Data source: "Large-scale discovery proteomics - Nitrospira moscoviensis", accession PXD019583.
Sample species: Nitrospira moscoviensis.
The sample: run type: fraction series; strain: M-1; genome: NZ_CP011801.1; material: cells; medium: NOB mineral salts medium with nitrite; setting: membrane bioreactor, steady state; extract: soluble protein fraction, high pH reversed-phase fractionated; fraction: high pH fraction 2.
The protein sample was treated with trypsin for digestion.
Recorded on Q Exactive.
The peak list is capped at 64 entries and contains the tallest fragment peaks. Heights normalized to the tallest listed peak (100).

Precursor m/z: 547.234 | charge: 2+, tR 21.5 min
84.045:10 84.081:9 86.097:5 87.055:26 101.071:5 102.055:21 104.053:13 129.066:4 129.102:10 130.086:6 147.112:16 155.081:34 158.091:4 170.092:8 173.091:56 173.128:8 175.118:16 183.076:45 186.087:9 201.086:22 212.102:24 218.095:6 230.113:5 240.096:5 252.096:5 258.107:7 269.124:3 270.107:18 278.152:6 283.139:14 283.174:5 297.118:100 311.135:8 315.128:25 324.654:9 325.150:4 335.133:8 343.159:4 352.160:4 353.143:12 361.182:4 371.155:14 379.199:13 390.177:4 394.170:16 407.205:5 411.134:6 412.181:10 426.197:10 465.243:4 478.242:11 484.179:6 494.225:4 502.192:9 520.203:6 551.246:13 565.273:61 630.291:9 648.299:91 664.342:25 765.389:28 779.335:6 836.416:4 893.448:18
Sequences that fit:
  EANMPGDTMK	firm, 99%
Chemical formula: C43H72N12O17S2
Intensity explained: 62%
Precursor neutral mass: 1092.453 Da
Order not fixed by the main ion series: E1-A2
Labelled peaks:
147.11	y1
278.15	y2
379.20	y3
494.23	y4
551.25	y5
648.30	y6
324.65	y6++
779.34	y7
390.18	y7++
201.09	b2
315.13	b3
129.10	y1-H2O
130.09	y1-NH3
630.29	y6-H2O
183.08	b2-H2O
297.12	b3-H2O
102.06	a1
173.09	a2
155.08	int. PG
158.09	int. AN-CO
186.09	int. AN
270.11	int. PGD
371.16	int. PGDT
502.19	int. PGDTM
84.05	imm E-H2O
84.08	imm K-NH3
87.06	imm N
104.05	imm M